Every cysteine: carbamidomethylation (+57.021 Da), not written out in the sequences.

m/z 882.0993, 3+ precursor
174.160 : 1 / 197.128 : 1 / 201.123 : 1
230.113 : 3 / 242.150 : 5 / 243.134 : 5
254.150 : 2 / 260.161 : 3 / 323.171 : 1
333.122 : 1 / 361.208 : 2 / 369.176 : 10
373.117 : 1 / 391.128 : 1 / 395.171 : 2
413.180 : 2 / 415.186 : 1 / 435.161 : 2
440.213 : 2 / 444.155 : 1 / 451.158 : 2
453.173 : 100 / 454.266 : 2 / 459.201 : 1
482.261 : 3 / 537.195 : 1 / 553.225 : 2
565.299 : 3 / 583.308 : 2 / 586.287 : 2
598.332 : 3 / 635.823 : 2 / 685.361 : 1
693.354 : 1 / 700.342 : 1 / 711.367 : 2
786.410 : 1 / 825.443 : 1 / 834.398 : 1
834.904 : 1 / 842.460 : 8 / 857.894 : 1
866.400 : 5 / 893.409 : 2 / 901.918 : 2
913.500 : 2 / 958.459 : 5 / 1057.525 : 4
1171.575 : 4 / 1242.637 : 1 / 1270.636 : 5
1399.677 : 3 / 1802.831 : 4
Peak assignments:
a2	201.123
y2-H2O	242.150
y2-NH3	243.134
internal PGV	254.150
y2	260.161
internal M[Oxidation]NA	333.122
y3	361.208
internal PGVD	369.176
internal EM[Oxidation]N-H2O	373.117
internal EM[Oxidation]N	391.128
internal PGVDL	482.261
internal PGVDLT	583.308
b11++	586.287
b5	598.332
b12++	635.823
b6	685.361
b13++	700.342
b7	786.410
y8	842.460
b16-NH3++	857.894
b16++	866.400
b17-NH3++	893.409
b17++	901.918
y9	913.500
b9	958.459
b10	1057.525
b11	1171.575
a12	1242.637
b12	1270.636
b13	1399.677
b17	1802.831
Match: DLRNVSTGDVNVEM[Oxidation]NAAPGVDLTQL (99%)
Calculated monoisotopic mass: 2643.2810 Da
Precursor mass error: -1.9 ppm
Intensity explained: 41%
Bonds covered: 12 of 24
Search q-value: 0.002
Measured neutral mass: 2643.276 Da

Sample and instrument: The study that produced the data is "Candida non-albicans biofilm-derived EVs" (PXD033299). The sample derives from Lodderomyces parapsilosis CDC317. The sample: strain: CDC 317 (ATCC MYA-4646); material: biofilm-derived extracellular vesicles; medium: RPMI 1640; time: 48 h biofilm; setting: biofilm in roller bottles, 37 °C. Proteolysis was carried out with trypsin. The peptides were measured on Q Exactive.